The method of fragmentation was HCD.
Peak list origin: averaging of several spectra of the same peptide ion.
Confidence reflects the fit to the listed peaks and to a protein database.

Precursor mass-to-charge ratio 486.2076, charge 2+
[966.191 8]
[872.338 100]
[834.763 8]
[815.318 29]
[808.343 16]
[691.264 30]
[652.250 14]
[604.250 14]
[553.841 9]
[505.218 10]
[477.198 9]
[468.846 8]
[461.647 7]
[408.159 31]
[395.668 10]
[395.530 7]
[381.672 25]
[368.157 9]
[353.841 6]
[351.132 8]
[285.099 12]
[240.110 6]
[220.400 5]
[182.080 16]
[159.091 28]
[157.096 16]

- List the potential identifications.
  VGYM(ox)HWY
Estimated probability: 98%
Next best: none in contention

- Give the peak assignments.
  b2+ (157.096), immonium W (159.091), y1+ (182.080), int M(ox)H (285.099), y2+ (368.157), b6++ (395.668), y5++ (408.159), precursor-H2O++ (477.198), y3+ (505.218), b5+ (604.250), y4+ (652.250), y6-CH4SO+ (808.343), y5+ (815.318), y6+ (872.338)

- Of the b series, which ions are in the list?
  b2, b5 and b6.